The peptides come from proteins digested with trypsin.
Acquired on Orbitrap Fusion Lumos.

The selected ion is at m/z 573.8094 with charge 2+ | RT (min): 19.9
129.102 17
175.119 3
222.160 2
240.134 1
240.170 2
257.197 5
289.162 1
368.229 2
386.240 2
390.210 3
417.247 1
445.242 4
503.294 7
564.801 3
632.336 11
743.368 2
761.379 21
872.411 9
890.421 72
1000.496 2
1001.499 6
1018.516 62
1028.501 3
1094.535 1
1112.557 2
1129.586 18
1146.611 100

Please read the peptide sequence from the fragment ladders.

A precursor at m/z 573.8094 with charge 2+ means a neutral mass of 1145.604 Da.

Series: y; read from: C-terminus; start: water plus a proton (19.018):
y1 175.119: +156.101 = R
y2 289.162: +114.043 = N
y3 390.210: +101.048 = T
y4 503.294: +113.084 = L/I
y5 632.336: +129.042 = E
y6 761.379: +129.043 = E
y7 890.421: +129.042 = E
y8 1018.516: +128.095 = K
Going from the last y ion to the whole peptide (MH+): 128.10 = K

b series from the N-terminal end, starting value H+ (1.007):
b2 257.197: +256.190 = tentatively K + K
b3 386.240: +129.043 = E

Sequence matched: KKEEELTNR (theoretical mass 1145.604 Da). Telling L from I takes more than these masses.

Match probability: 99%
Fragment annotation: 175.119 is y(1), 240.170 is b(2)-NH3, 257.197 is b(2), 289.162 is y(2), 368.229 is b(3)-H2O, 386.240 is b(3), 390.210 is y(3), 503.294 is y(4), 564.801 is parent-H2O(2+), 632.336 is y(5), 743.368 is y(6)-H2O, 761.379 is y(6), 872.411 is y(7)-H2O, 890.421 is y(7), 1001.499 is y(8)-NH3, 1018.516 is y(8), 1146.611 is parent